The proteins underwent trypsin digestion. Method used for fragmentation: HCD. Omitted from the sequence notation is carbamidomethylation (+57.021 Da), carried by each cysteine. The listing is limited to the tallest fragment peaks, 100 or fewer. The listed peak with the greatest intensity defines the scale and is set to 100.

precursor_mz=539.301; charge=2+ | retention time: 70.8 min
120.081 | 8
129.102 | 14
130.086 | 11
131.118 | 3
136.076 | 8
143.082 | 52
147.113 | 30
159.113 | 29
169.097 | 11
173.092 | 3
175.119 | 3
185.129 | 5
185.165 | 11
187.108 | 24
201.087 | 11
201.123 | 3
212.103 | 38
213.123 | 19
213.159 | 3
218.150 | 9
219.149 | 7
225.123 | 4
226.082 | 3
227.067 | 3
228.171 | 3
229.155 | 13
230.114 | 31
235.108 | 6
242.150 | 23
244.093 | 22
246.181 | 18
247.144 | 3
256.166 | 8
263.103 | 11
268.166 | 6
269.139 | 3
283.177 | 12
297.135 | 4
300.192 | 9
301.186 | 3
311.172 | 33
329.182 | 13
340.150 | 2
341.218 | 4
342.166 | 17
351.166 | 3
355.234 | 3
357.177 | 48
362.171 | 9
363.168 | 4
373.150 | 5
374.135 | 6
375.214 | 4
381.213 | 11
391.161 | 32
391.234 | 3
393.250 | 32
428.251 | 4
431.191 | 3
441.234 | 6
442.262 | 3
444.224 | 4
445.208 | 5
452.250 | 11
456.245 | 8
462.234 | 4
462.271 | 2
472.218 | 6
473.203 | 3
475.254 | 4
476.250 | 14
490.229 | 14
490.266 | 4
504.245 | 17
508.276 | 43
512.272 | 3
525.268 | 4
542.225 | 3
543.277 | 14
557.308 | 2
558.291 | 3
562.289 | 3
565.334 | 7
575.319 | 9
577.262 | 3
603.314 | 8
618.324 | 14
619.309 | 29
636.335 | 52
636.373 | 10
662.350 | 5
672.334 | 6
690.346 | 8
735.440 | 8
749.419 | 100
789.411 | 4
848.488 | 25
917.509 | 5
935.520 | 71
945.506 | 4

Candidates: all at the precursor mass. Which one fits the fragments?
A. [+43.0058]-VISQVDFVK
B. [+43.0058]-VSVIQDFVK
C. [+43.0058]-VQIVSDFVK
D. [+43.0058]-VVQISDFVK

B, i.e. [+43.0058]-VSVIQDFVK.

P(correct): 99%
Fragment assignments:
749.419  y6
935.520  y8
143.082  b1
636.335  y5
357.177  internal IQD
508.276  y4
212.103  b2-18
311.172  b3-18
393.250  y3
391.161  internal QDF
230.114  b2
147.113  y1
159.113  internal SV-28
619.309  y5-17
848.488  y7
187.108  internal SV
242.150  internal IQ
244.093  internal QD
246.181  y2
504.245  internal IQDF
618.324  y5-18
129.102  y1-18
490.229  internal QDFV
229.155  y2-17
329.182  b3
185.165  internal VI-28
263.103  internal DF
169.097  internal SV-18
130.086  y1-17
362.171  internal DFV
300.192  internal SVI
120.081  imm(F)
456.245  internal VIQD
219.149  internal FV-28
235.108  internal DF-28
917.509  y8-18
428.251  internal SVIQ
375.214  y6^2+
341.218  internal VIQ
490.266  y4-18
301.186  a3
228.171  y2-18
213.159  internal VI
247.144  internal FV
442.262  b4